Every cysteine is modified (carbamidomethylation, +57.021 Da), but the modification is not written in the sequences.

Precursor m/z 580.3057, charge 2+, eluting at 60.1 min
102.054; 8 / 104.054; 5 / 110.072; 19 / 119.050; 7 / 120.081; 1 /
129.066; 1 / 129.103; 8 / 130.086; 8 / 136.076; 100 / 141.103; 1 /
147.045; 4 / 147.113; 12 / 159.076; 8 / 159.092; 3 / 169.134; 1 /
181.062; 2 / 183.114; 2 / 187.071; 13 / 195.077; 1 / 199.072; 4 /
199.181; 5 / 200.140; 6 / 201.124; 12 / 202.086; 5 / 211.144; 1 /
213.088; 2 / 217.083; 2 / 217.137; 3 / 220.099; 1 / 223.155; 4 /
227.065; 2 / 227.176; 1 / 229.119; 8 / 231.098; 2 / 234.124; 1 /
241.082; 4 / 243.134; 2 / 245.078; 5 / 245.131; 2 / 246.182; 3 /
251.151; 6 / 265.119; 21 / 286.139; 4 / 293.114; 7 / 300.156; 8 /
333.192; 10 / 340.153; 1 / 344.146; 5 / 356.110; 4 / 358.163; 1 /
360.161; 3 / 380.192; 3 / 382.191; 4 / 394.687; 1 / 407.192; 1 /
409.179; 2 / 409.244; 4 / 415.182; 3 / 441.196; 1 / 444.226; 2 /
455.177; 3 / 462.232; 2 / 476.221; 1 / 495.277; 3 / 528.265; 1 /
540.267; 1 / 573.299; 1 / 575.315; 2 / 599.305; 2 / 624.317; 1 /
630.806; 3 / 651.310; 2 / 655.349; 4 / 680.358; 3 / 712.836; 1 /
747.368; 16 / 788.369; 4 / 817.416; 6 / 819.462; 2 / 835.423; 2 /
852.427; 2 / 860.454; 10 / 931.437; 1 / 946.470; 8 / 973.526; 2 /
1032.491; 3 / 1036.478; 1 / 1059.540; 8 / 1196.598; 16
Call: DALLGDIEWK
Reliability: 99%
Modifications: none | Calculated mass: 1158.5921 Da | Error: +4.1 ppm | Share of listed intensity explained: 25% | Backbone bonds with an ion: 7 of 9 | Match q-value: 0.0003 | Protein match: Glutamate--tRNA ligase (gltX, S5ZYS3) | Protein positions: 167-176 | Measured neutral mass: 1158.597 Da
Fragment matches: 147.11 is y1 +K | 333.19 is y2 +W | 462.23 is y3 +E | 575.32 is y4 +I | 747.37 is y6 +GD | 860.45 is y7 +L | 973.53 is y8 +L | 187.07 is b2 +DA | 300.16 is b3 +L | 129.10 is y1-H2O | 130.09 is y1-NH3 | 444.23 is y3-H2O | 680.36 is b7-H2O | 159.08 is a2 | 286.14 is internal-LGD | 340.15 is internal-DIE-H2O | 358.16 is internal-DIE | 415.18 is internal-GDIE | 102.05 is E immonium | 159.09 is W immonium
Looks chimeric with: YEEDLDIMLHLEHVGDYVK (4+, m/z 580.28): 246.18 is y2 | 293.11 is b2 | 409.24 is y3 | 817.42 is y7 | 946.47 is y8 | 1059.54 is y9

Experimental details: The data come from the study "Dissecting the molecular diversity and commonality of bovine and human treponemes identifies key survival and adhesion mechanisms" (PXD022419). Sample conditions: organism: Treponema pedis; material: cell pellet. The protease here was trypsin. The instrument used was Q Exactive.